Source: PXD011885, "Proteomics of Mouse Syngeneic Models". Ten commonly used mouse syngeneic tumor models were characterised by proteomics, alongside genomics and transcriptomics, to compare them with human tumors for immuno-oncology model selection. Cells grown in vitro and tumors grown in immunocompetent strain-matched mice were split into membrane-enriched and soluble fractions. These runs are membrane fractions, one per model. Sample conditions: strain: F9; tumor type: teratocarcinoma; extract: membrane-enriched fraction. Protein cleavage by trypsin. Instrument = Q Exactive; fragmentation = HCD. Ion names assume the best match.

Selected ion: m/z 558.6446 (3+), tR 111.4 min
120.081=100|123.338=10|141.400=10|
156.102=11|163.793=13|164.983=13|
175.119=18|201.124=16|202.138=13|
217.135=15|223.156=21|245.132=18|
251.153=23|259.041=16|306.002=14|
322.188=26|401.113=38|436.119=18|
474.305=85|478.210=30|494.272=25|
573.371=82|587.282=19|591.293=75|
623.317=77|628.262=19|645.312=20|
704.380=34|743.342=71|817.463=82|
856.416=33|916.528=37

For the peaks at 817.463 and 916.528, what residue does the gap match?
That is a gap of 99.065, so it matches valine (V) (residue mass 99.068).

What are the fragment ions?
217.135 a2, 245.132 b2, 478.210 y4, 591.293 y5, 645.312 b6, 704.380 y6, 817.463 y7, 916.528 y8

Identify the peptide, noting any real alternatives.
MLASQNIVLILC(+57.02)GNK [99%]

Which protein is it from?
Ras-related protein Rab-4A (Rab4a, P56371), residues 113 to 127.

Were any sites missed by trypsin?
It has none.

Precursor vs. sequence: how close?
The m/z calculates to 558.6408, so the error is +6.9 ppm.